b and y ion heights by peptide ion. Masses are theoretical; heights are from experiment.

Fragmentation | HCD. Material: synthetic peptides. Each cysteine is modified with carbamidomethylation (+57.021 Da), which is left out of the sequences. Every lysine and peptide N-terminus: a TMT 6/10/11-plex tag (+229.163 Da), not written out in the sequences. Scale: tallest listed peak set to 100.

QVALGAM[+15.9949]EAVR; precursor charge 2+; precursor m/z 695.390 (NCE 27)
175.1190 72 y1
274.1874 6 y2
345.2245 47 y3
358.2288 100 b1
457.2972 60 b2
474.2671 8 y4
528.3343 46 b3
641.4184 46 b4
692.3396 7 y6
698.4398 11 b5
749.3610 25 y7
769.4769 17 b6
862.4451 16 y8
916.5123 4 b7
933.4822 27 y9
1032.5507 28 y10
1045.5549 14 b8
1116.5920 10 b9
1215.6605 13 b10

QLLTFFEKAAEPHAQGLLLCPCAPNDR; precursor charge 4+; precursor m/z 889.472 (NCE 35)
120.0811 5 imm F
175.1190 12 y1
358.2288 7 b1
415.1847 6 y7++
471.3128 6 b2
495.2000 3 y8++
501.2416 10 y4
572.2787 5 y5
584.3969 6 b3
657.7083 25 b13+++
681.3873 11 b14+++
685.4446 6 b4
724.0735 17 b15+++
732.3093 5 y6
733.4446 11 b8++
743.0807 44 b16+++
768.9631 12 b9++
780.7754 23 b17+++
804.4817 21 b10++
818.4701 10 b18+++
829.3621 51 y7
832.5130 5 b5
856.1648 2 b19+++
869.0030 100 b11++
909.5083 2 b20+++
909.9406 4 y16++
917.5294 8 b12++
979.5814 2 b6
986.0588 13 b13++
989.3928 33 y8
1021.5774 5 b14++
1085.6067 2 b15++
1102.4768 30 y9
1108.6240 4 b7
1114.1174 2 b16++
1170.6594 4 b17++
1215.5609 19 y10
1227.2015 3 b18++
1283.7435 1 b19++
1328.6449 5 y11
1363.7588 1 b20++
1385.6664 15 y12
1513.7250 7 y13
1584.7621 6 y14
1736.9988 2 b11

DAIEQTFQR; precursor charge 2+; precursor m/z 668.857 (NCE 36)
175.1190 53 y1
303.1775 9 y2
345.1971 45 b1
416.2343 42 b2
450.2459 10 y3
529.3184 62 b3
551.2936 9 y4
658.3609 84 b4
679.3522 39 y5
786.4195 63 b5
808.3948 20 y6
887.4672 42 b6
921.4789 21 y7
992.5160 100 y8
1034.5356 14 b7

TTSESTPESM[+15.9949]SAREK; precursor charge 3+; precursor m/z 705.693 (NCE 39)
331.2179 75 b1
366.7319 55 y4++
376.2757 52 y1
410.2479 50 y5++
432.2656 28 b2
505.3183 55 y2
519.2976 27 b3
527.2816 38 y7++
640.3293 17 y9++
648.3402 72 b4
734.3692 11 y11++
735.3722 61 b5
836.4199 100 b6
842.4065 8 y13++
870.4014 5 b14++
892.9303 6 y14++
933.4727 6 b7
1062.5153 30 b8
1149.5472 6 b9

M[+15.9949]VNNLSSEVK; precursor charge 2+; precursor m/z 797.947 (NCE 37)
376.2757 100 y1
377.2056 32 b1
475.3441 53 y2
476.2740 7 b2
590.3170 3 b3
604.3867 22 y3
691.4188 40 y4
704.3599 11 b4
778.4508 73 y5
817.4440 7 b5
891.5349 26 y6
904.4760 2 b6
1005.5778 19 y7
1119.6207 31 y8
1218.6891 23 y9

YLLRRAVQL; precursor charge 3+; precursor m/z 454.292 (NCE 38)
132.1019 69 y1
260.1605 9 y2
371.7378 6 y6++
388.2550 22 b4++
393.2336 100 b1
428.2798 16 y7++
466.3056 19 b5++
484.8218 12 y8++
501.8241 12 b6++
506.3176 72 b2
551.3583 91 b7++
586.3671 12 y5
615.3876 6 b8++
619.4017 12 b3
775.5027 3 b4

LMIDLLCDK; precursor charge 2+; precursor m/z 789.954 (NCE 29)
343.2543 51 b1
376.2757 100 y1
474.2948 41 b2
587.3788 30 b3
651.3333 30 y3
702.4058 76 b4
764.4174 23 y4
815.4898 26 b5
877.5015 71 y5
928.5739 20 b6
992.5284 30 y6
1105.6124 21 y7
1203.6315 59 b8
1236.6530 27 y8

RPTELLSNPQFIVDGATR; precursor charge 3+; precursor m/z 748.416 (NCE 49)
175.1190 55 y1
193.6393 2 b1++
276.1666 7 y2
292.6895 4 b3++
347.2037 3 y3
357.2108 47 b4++
386.2713 32 b1
404.2252 100 y4
413.7528 16 b5++
470.2949 8 b6++
513.8109 5 b7++
519.2521 12 y5
570.8323 7 b8++
584.3718 3 b3
618.3206 15 y6
713.4144 31 b4
731.4046 12 y7
826.4984 12 b5
878.4730 11 y8
939.5825 3 b6
1006.5316 2 y9
1026.6145 5 b7
1103.5844 2 y10
1140.6575 7 b8

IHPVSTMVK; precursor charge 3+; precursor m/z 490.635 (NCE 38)
240.6602 11 b2++
289.1866 8 b3++
338.7208 9 b4++
343.2543 42 b1
376.2757 40 y1
382.2368 4 b5++
432.7607 1 b6++
475.3441 33 y2
480.3132 100 b2
606.3846 10 y3
676.4344 1 b4
707.4323 5 y4
794.4644 15 y5
893.5328 1 y6

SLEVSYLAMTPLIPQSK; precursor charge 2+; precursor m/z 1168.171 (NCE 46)
317.2022 59 b1
376.2757 16 y1
430.2863 41 b2
463.3078 19 y2
559.3289 100 b3
591.3663 6 y3
658.3973 40 b4
688.4191 25 y4
745.4293 51 b5
908.4927 24 b6
1021.5767 14 b7
1092.6139 7 b8